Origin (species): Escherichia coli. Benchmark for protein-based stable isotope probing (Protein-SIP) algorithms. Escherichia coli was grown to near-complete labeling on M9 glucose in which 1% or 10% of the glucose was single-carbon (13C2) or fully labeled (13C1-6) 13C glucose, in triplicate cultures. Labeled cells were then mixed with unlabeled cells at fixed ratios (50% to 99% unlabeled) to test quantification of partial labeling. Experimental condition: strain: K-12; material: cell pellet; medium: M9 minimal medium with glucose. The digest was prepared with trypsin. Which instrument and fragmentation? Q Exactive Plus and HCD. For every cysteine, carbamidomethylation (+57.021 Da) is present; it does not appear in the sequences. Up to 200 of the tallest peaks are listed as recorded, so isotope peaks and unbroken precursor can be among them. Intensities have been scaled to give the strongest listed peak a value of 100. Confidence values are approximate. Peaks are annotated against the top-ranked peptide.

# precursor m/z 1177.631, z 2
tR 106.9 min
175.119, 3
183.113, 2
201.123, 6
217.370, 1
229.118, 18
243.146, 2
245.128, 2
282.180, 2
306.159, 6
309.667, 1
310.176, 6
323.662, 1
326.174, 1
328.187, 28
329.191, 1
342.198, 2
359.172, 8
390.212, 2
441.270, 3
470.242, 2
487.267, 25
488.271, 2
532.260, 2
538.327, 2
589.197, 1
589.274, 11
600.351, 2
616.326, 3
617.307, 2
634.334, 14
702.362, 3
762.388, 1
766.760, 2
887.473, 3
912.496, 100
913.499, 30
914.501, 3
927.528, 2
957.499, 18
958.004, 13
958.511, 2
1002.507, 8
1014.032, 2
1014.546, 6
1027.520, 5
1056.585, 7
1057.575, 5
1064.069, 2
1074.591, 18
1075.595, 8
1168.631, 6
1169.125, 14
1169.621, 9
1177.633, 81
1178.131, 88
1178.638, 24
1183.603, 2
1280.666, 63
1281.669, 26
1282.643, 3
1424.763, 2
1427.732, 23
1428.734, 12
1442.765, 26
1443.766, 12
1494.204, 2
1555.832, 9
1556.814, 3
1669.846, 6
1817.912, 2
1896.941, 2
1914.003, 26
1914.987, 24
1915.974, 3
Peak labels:
175.119	y1 +R
306.159	y2 +M
532.260	y4 +PE
589.274	y5 +G
702.362	y6 +L
912.496	y8 +PL
1027.520	y9 +D
1183.603	y11 +GV
1280.666	y12 +P
1427.732	y13 +F
1555.832	y14 +K
1914.003	y17 +PFN
957.499	y17^2
1014.032	y18^2 +L
229.118	b2 +EV
328.187	b3 +V
441.270	b4 +L
538.327	b5 +P
927.528	b8 +FNK
1074.591	b9 +F
1442.765	b13
1896.941	y17-17
310.176	b3-18
1056.585	b9-18
1057.575	b9-17
1424.763	b13-18
201.123	a2
1168.631	precursor-18^2
1169.125	precursor-17^2
1177.633	precursor^2
243.146	internal NK
245.128	internal PF
359.172	internal PFN
390.212	internal FNK
487.267	internal PFNK
634.334	internal PFNKF
329.191	b3 isotope
488.271	internal PFNK isotope
913.499	y8 isotope
914.501	y8 2nd isotope
958.004	y17^2 isotope
958.511	y17^2 2nd isotope
1075.595	b9 isotope
1169.621	precursor-17^2 isotope
1178.131	precursor^2 isotope
1178.638	precursor^2 2nd isotope
1281.669	y12 isotope
1428.734	y13 isotope
1443.766	b13 isotope
Call: EVVLPFNKFPGVDPLLGPEMR (secure)
Calculated monoisotopic mass: 2353.2504 Da
Bond coverage: 15 of 20
Protein: Carbamoyl phosphate synthase large chain (carB, P63737)